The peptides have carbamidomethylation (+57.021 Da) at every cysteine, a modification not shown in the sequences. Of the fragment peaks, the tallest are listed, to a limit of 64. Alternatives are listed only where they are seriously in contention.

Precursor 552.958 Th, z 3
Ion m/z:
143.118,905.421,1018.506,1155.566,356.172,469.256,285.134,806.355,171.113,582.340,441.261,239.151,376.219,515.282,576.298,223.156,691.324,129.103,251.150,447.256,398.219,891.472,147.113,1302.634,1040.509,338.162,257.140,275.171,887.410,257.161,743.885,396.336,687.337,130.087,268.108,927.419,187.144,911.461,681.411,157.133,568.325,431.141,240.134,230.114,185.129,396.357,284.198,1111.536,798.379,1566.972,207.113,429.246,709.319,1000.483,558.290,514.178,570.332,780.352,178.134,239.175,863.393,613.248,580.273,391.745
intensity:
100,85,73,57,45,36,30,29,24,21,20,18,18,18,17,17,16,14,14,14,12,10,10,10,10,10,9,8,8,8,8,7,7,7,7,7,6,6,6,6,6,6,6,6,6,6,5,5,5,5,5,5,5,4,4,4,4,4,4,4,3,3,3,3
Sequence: GLLAFHIVDDEATQK [99%]
Modified residues: none
Calculated mass: 1655.8519 Da
Explained intensity: 76%
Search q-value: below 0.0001
Stretches of unproven order: G1-L2
Fragment matches: 147.113: y1, 275.171: y2, 376.219: y3, 447.256: y4, 576.298: y5, 691.324: y6, 806.355: y7, 905.421: y8, 1018.506: y9, 1155.566: y10, 1302.634: y11, 687.337: y12²⁺, 743.885: y13²⁺, 171.113: b2, 284.198: b3, 129.103: y1-H2O, 130.087: y1-NH3, 257.161: y2-H2O, 429.246: y4-H2O, 558.290: y5-H2O, 887.410: y8-H2O, 143.118: a2, 157.133: int. LA-CO, 185.129: int. LA, 223.156: int. HI-CO, 230.114: int. TQ, 251.150: int. HI, 257.140: int. FH-CO, 285.134: int. FH, 356.172: int. AFH, 398.219: int. FHI, 431.141: int. DDEA, 469.256: int. LAFH

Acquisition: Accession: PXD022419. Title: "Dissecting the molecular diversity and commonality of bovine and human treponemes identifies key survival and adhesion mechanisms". Recorded for this sample: organism: Treponema phagedenis; material: cell pellet. The digesting enzyme was trypsin. MS instrument: Q Exactive.